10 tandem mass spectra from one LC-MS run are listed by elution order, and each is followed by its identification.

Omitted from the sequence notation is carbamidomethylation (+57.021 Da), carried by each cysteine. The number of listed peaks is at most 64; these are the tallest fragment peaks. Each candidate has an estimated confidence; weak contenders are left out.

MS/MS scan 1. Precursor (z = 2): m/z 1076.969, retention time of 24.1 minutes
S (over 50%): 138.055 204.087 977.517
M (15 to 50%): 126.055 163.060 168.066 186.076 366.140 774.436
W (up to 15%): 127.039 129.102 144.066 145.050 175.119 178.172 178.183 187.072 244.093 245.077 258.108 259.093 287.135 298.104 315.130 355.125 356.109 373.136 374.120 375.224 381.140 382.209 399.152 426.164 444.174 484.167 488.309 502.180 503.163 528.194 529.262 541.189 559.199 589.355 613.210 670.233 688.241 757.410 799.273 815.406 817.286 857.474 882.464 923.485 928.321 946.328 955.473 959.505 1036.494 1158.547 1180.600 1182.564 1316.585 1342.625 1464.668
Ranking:
#1 NATEIVK carrying about 1378 Da of N-glycan of unsettled composition 0.90
Measured neutral mass: 2151.923 Da
Interpreted peaks:
| m/z | ion |
|---|---|
| 488.309 | y4 |
| 589.355 | y5 |
| 287.135 | b3 |
| 529.262 | b5 |
| 129.102 | y1-H2O |
| 399.152 | b4-NH3 |
| 138.055 | HexNAc fragment |
| 144.066 | HexNAc fragment |
| 168.066 | HexNAc-2H2O |
| 186.076 | HexNAc-H2O |
| 204.087 | HexNAc |
| 366.140 | HexHexNAc |
| 528.194 | Hex2HexNAc |
| 774.436 | Y0 |
| 977.517 | Y1 |
| 1180.600 | Y2 |
| 1342.625 | Y3 |

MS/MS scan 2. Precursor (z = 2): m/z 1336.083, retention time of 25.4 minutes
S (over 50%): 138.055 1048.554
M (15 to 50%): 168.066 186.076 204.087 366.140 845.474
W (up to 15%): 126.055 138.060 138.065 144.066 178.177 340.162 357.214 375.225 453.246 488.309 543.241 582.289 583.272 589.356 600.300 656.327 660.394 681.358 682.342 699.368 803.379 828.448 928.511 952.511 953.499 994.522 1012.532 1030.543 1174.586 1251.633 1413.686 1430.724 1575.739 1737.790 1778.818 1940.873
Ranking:
#1 ANATIEVK plus an N-glycan near 1826 Da; its composition is open 0.90
Measured neutral mass: 2670.151 Da
Interpreted peaks:
| m/z | ion |
|---|---|
| 375.225 | y3 |
| 488.309 | y4 |
| 589.356 | y5 |
| 660.394 | y6 |
| 600.300 | b6 |
| 699.368 | b7 |
| 357.214 | y3-H2O |
| 340.162 | b4-H2O |
| 453.246 | b5-H2O |
| 582.289 | b6-H2O |
| 583.272 | b6-NH3 |
| 681.358 | b7-H2O |
| 682.342 | b7-NH3 |
| 138.055 | HexNAc fragment |
| 144.066 | HexNAc fragment |
| 168.066 | HexNAc-2H2O |
| 186.076 | HexNAc-H2O |
| 204.087 | HexNAc |
| 366.140 | HexHexNAc |
| 845.474 | Y0 |
| 1048.554 | Y1 |
| 1251.633 | Y2 |
| 1413.686 | Y3 |
| 1575.739 | Y4 |
| 1737.790 | Y5 |

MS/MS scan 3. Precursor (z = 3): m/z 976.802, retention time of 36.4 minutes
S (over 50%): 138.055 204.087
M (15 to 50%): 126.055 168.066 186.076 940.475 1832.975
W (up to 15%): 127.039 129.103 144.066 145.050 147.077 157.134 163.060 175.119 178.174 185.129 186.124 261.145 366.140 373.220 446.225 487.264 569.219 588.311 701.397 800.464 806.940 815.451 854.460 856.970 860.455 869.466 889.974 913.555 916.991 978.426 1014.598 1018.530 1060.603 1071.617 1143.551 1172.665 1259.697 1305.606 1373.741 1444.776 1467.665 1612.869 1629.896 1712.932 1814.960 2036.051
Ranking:
#1 GKANSTGTLVITNPTR carrying about 1299 Da of N-glycan of unsettled composition 0.90
Measured neutral mass: 2927.384 Da
Interpreted peaks:
| m/z | ion |
|---|---|
| 175.119 | y1 |
| 373.220 | y3 |
| 487.264 | y4 |
| 588.311 | y5 |
| 701.397 | y6 |
| 800.464 | y7 |
| 913.555 | y8 |
| 1014.598 | y9 |
| 1071.617 | y10 |
| 1172.665 | y11 |
| 1259.697 | y12 |
| 1373.741 | y13 |
| 1444.776 | y14 |
| 186.124 | b2 |
| 138.055 | HexNAc fragment |
| 144.066 | HexNAc fragment |
| 168.066 | HexNAc-2H2O |
| 186.076 | HexNAc-H2O |
| 204.087 | HexNAc |
| 366.140 | HexHexNAc |
| 815.451 | Y0^2 |
| 916.991 | Y1^2 |
| 1018.530 | Y2^2 |
| 1629.896 | Y0 |
| 1832.975 | Y1 |
| 2036.051 | Y2 |

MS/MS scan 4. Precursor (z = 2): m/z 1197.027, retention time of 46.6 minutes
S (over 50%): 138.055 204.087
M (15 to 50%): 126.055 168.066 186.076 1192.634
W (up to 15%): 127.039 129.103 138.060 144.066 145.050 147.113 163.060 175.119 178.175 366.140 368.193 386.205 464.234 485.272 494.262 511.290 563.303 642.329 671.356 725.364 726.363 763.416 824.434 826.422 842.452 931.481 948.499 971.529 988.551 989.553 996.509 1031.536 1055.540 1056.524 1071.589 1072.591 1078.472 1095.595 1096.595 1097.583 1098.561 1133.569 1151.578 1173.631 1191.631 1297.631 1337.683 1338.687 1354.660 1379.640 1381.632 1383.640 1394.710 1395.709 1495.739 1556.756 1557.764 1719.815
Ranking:
#1 N(+1444.53)ATVVWMK 0.90
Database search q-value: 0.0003
Measured neutral mass: 2392.039 Da
Residues whose order the peaks leave open: N1-A2, T3-V4
Interpreted peaks:
| m/z | ion |
|---|---|
| 147.113 | y1 |
| 464.234 | y3 |
| 563.303 | y4 |
| 763.416 | y6 |
| 386.205 | b4 |
| 485.272 | b5 |
| 671.356 | b6 |
| 129.103 | y1-H2O |
| 368.193 | b4-H2O |
| 138.055 | HexNAc fragment |
| 144.066 | HexNAc fragment |
| 168.066 | HexNAc-2H2O |
| 186.076 | HexNAc-H2O |
| 204.087 | HexNAc |
| 366.140 | HexHexNAc |
| 948.499 | Y0 |
| 1151.578 | Y1 |
| 1297.631 | Y1+Fuc |
| 1354.660 | Y2 |

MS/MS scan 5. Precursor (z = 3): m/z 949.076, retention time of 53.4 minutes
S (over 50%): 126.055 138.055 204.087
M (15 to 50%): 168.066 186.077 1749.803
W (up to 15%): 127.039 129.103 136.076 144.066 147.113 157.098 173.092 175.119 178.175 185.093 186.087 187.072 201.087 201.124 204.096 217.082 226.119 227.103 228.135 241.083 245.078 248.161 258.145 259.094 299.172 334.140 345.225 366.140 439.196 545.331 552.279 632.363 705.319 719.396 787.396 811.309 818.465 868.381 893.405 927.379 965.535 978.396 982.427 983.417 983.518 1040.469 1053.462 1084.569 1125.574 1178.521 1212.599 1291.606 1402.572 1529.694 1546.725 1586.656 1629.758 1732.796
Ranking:
#1 GNYSCFVSSPSITK plus an N-glycan near 1298 Da; its composition is open 0.90
Measured neutral mass: 2844.206 Da
Interpreted peaks:
| m/z | ion |
|---|---|
| 147.113 | y1 |
| 248.161 | y2 |
| 545.331 | y5 |
| 632.363 | y6 |
| 719.396 | y7 |
| 818.465 | y8 |
| 965.535 | y9 |
| 1125.574 | y10 |
| 1212.599 | y11 |
| 129.103 | y1-H2O |
| 811.309 | b7-NH3 |
| 138.055 | HexNAc fragment |
| 144.066 | HexNAc fragment |
| 168.066 | HexNAc-2H2O |
| 186.077 | HexNAc-H2O |
| 204.087 | HexNAc |
| 366.140 | HexHexNAc |
| 1546.725 | Y0 |
| 1749.803 | Y1 |
| 157.098 | int. SP-CO |
| 185.093 | int. SP |
| 201.124 | int. SI |
| 136.076 | imm(Y) |

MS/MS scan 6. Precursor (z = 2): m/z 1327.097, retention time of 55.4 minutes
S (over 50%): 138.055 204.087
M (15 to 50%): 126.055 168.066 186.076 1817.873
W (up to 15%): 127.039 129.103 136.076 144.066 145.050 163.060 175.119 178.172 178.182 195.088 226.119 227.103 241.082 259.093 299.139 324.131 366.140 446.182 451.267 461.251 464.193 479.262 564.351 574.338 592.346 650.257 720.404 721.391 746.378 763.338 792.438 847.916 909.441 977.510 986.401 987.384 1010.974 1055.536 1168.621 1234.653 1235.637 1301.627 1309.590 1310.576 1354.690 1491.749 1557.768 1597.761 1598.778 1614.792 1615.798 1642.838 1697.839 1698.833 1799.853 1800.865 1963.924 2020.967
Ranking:
#1 YYHGELSYLNVTR with an N-glycan of about 1038 Da, composition not settled 0.90
Measured neutral mass: 2652.179 Da
Interpreted peaks:
| m/z | ion |
|---|---|
| 175.119 | y1 |
| 464.193 | b3 |
| 650.257 | b5 |
| 763.338 | b6 |
| 446.182 | b3-H2O |
| 299.139 | a2 |
| 138.055 | HexNAc fragment |
| 144.066 | HexNAc fragment |
| 168.066 | HexNAc-2H2O |
| 186.076 | HexNAc-H2O |
| 204.087 | HexNAc |
| 366.140 | HexHexNAc |
| 909.441 | Y1^2 |
| 1010.974 | Y2^2 |
| 1614.792 | Y0 |
| 1817.873 | Y1 |
| 1963.924 | Y1+Fuc |
| 2020.967 | Y2 |
| 195.088 | int. HG |
| 324.131 | int. HGE |
| 136.076 | imm(Y) |
| 1615.798 | Y0 13C |

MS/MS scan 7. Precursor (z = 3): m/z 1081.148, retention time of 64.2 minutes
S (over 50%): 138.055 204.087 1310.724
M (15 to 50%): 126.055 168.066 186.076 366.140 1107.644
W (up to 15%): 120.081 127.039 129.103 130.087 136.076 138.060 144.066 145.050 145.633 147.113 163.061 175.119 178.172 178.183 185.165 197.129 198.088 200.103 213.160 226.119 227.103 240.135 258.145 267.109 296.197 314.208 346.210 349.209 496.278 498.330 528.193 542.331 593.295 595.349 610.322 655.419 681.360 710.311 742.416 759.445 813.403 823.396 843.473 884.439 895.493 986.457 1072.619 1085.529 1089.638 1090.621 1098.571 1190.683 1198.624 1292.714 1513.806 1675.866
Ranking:
#1 VLTLANFTTK carrying about 2134 Da of N-glycan of unsettled composition 0.90
Measured neutral mass: 3240.422 Da
Interpreted peaks:
| m/z | ion |
|---|---|
| 147.113 | y1 |
| 349.209 | y3 |
| 496.278 | y4 |
| 610.322 | y5 |
| 681.360 | y6 |
| 895.493 | y8 |
| 213.160 | b2 |
| 314.208 | b3 |
| 498.330 | b5 |
| 759.445 | b7 |
| 129.103 | y1-H2O |
| 130.087 | y1-NH3 |
| 593.295 | y5-NH3 |
| 296.197 | b3-H2O |
| 595.349 | b6-NH3 |
| 742.416 | b7-NH3 |
| 185.165 | a2 |
| 138.055 | HexNAc fragment |
| 144.066 | HexNAc fragment |
| 168.066 | HexNAc-2H2O |
| 186.076 | HexNAc-H2O |
| 204.087 | HexNAc |
| 366.140 | HexHexNAc |
| 528.193 | Hex2HexNAc |
| 1107.644 | Y0 |
| 1310.724 | Y1 |
| 1513.806 | Y2 |
| 1675.866 | Y3 |
| 120.081 | imm(F) |

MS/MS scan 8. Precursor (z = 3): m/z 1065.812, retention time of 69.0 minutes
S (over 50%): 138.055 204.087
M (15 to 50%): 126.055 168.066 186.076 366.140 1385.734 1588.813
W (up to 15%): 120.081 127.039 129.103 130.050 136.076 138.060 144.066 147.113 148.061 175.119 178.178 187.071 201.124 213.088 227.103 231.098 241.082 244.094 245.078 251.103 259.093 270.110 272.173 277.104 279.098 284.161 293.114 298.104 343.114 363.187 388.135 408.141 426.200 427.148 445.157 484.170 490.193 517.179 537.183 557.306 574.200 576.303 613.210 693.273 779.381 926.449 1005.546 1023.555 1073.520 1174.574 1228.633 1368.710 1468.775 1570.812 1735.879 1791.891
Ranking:
#1 LSTLTFFNVSEK carrying about 1810 Da of N-glycan of unsettled composition 0.90
Measured neutral mass: 3194.414 Da
Interpreted peaks:
| m/z | ion |
|---|---|
| 147.113 | y1 |
| 363.187 | y3 |
| 576.303 | y5 |
| 201.124 | b2 |
| 1023.555 | b9 |
| 129.103 | y1-H2O |
| 284.161 | b3-H2O |
| 1005.546 | b9-H2O |
| 138.055 | HexNAc fragment |
| 144.066 | HexNAc fragment |
| 168.066 | HexNAc-2H2O |
| 186.076 | HexNAc-H2O |
| 204.087 | HexNAc |
| 366.140 | HexHexNAc |
| 1385.734 | Y0 |
| 1588.813 | Y1 |
| 1791.891 | Y2 |
| 120.081 | imm(F) |

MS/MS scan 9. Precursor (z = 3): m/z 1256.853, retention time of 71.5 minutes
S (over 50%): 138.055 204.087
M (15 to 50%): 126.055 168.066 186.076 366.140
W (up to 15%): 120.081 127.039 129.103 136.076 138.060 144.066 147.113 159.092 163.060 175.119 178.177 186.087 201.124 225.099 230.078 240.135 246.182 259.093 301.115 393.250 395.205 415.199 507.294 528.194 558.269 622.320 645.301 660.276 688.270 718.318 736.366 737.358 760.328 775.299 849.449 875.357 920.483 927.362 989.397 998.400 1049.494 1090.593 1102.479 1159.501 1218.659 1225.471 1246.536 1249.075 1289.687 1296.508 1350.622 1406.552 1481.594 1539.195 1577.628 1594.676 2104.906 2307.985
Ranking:
#1 LDWLGNCSGLNDDSYGYR with an N-glycan of about 1664 Da, composition not settled 0.90
Measured neutral mass: 3767.537 Da
Interpreted peaks:
| m/z | ion |
|---|---|
| 175.119 | y1 |
| 395.205 | y3 |
| 558.269 | y4 |
| 645.301 | y5 |
| 760.328 | y6 |
| 875.357 | y7 |
| 989.397 | y8 |
| 1102.479 | y9 |
| 1159.501 | y10 |
| 1246.536 | y11 |
| 1406.552 | y12 |
| 1577.628 | y14 |
| 415.199 | b3 |
| 201.124 | a2 |
| 138.055 | HexNAc fragment |
| 144.066 | HexNAc fragment |
| 168.066 | HexNAc-2H2O |
| 186.076 | HexNAc-H2O |
| 204.087 | HexNAc |
| 366.140 | HexHexNAc |
| 528.194 | Hex2HexNAc |
| 2104.906 | Y0 |
| 2307.985 | Y1 |
| 230.078 | int. ND |
| 136.076 | imm(Y) |
| 159.092 | imm(W) |

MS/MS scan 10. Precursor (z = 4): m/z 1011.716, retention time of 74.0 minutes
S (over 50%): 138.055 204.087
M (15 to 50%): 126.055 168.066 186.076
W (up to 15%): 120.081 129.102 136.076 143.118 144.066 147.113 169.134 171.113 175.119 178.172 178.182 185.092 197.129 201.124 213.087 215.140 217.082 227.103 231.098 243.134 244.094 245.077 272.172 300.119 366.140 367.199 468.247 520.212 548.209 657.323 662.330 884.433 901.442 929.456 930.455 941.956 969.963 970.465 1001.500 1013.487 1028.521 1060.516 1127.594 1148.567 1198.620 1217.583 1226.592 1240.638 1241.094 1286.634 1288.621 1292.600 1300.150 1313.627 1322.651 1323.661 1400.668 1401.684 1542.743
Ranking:
#1 YIITWDHVVALSNESTVTGYK, glycosylated (about 1648 Da of glycan, composition uncertain) 0.90
Measured neutral mass: 4042.835 Da
Interpreted peaks:
| m/z | ion |
|---|---|
| 147.113 | y1 |
| 367.199 | y3 |
| 468.247 | y4 |
| 884.433 | y8 |
| 929.456 | b7 |
| 1028.521 | b8 |
| 1127.594 | b9 |
| 1198.620 | b10 |
| 129.102 | y1-H2O |
| 138.055 | HexNAc fragment |
| 144.066 | HexNAc fragment |
| 168.066 | HexNAc-2H2O |
| 186.076 | HexNAc-H2O |
| 204.087 | HexNAc |
| 366.140 | HexHexNAc |
| 1300.150 | Y1^2 |
| 1401.684 | Y2^2 |
| 143.118 | int. VA-CO |
| 171.113 | int. VA |
| 197.129 | int. IT-H2O |
| 201.124 | int. LS |
| 215.140 | int. IT |
| 217.082 | int. ES |
| 244.094 | int. NE |
| 136.076 | imm(Y) |

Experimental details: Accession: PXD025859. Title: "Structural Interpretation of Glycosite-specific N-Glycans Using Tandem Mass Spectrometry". The study develops StrucGP, an algorithm for interpreting site-specific N-glycan structures on intact glycopeptides from tandem mass spectra. Intact glycopeptides from mouse brain, Drosophila cells and a mixture of four standard glycoproteins were analysed, using different combinations of desalting and enrichment columns and exoglycosidase digestions (sialidase, fucosidase, hexosaminidase, galactosidase) to validate the structure assignments. Conditions of this sample: organism: Mus musculus; material: brain; treatment: sialidase. Digestion enzyme: trypsin. These are HCD spectra acquired on Orbitrap Fusion Lumos.